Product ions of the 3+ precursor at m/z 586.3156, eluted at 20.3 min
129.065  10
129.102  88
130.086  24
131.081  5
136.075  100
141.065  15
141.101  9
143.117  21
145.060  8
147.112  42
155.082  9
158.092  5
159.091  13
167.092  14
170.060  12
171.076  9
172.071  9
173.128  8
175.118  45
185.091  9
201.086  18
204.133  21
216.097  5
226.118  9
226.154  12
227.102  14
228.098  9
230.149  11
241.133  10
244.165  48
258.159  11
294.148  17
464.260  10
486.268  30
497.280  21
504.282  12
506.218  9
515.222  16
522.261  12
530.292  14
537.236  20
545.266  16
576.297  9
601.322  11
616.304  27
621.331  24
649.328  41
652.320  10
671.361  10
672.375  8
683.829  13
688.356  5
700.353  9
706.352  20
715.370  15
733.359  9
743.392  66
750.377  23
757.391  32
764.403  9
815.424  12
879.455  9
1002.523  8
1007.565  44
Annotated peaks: 129.102 -> y_1-H2O+, 130.086 -> y_1-NH3+, 136.075 -> immonium Y, 147.112 -> y_1+, 226.154 -> y_2-H2O+, 244.165 -> y_2+, 486.268 -> b_4+, 504.282 -> y_8++, 621.331 -> a_5+, 649.328 -> b_5+, 652.320 -> b_10++, 750.377 -> b_6+, 757.391 -> b_12++, 764.403 -> PE[Carbamidomethyl]NRPL internal, 1007.565 -> y_8+
Peptide call: RLESYTPE[Carbamidomethyl]NRPLPK
Match probability: 35%
Neutral mass: 1755.925 Da

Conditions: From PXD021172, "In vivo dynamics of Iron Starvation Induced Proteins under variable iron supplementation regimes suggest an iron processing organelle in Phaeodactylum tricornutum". The sample comes from Phaeodactylum tricornutum. Recorded for this sample: material: cells. The sample was digested using trypsin. The mass spectrometer was Q Exactive Plus.